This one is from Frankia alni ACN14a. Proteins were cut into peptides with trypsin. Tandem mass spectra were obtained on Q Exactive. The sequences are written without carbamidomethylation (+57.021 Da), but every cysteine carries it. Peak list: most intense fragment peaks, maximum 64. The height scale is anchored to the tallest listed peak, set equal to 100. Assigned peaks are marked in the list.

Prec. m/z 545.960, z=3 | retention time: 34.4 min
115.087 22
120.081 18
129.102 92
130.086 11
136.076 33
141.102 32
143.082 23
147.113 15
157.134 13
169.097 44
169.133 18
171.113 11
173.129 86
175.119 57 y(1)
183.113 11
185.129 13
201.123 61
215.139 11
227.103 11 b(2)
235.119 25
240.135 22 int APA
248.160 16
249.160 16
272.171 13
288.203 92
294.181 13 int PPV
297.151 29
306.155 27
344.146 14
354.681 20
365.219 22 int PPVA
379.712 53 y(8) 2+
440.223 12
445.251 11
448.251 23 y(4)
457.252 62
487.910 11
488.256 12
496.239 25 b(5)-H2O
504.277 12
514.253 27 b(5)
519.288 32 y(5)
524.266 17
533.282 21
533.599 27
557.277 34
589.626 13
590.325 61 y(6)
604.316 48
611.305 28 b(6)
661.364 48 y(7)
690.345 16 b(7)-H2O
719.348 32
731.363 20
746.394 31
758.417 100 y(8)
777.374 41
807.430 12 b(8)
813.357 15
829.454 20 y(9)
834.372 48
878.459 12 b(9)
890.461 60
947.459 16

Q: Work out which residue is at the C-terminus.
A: Arginine, i.e. R.

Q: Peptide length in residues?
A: Length: 17 residues.

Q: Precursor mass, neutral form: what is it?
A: Subtract 1.00728 from the m/z and multiply the result by 3: 1634.858 Da.

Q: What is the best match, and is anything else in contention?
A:
- PESVTPPVAPAAAATTR 99%

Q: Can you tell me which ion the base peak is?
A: The ion at m/z 758.417 is y(8), corresponding to the last 8 residues (PAAAATTR), charge 1+.